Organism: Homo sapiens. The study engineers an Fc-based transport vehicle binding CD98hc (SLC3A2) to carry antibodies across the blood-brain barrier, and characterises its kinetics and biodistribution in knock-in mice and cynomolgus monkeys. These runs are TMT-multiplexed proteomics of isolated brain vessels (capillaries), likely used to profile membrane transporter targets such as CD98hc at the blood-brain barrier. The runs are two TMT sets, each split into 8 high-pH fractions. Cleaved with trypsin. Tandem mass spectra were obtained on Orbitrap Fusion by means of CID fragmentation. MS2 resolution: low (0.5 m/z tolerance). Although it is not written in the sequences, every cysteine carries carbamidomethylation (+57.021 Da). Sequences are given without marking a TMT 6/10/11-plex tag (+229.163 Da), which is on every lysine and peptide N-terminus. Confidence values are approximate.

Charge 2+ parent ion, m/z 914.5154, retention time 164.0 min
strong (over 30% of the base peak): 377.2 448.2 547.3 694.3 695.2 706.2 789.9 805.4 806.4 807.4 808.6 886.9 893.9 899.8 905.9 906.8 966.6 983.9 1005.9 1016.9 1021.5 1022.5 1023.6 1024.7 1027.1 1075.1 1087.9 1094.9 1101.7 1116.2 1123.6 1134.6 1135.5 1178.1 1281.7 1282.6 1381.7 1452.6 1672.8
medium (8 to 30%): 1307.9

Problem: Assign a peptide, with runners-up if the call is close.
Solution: {"FAVFLSEVSENK": 0.99}

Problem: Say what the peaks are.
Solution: 377.2 -> b1, 448.2 -> b2, 547.3 -> b3, 694.3 -> b4, 695.2 -> b4 isotope, 706.2 -> y4, 805.4 -> y5, 1021.5 -> y7, 1134.6 -> y8, 1281.7 -> y9, 1452.6 -> b11

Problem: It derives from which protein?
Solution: Volume-regulated anion channel subunit LRRC8A (LRRC8A, Q8IWT6), residues 390 to 401; the same sequence is also encoded elsewhere (other genes: 1).

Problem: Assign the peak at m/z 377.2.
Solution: m/z 377.2 represents b1, namely the first residue (F), charge 1+.

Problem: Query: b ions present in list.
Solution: b1, b2, b3, b4 and b11.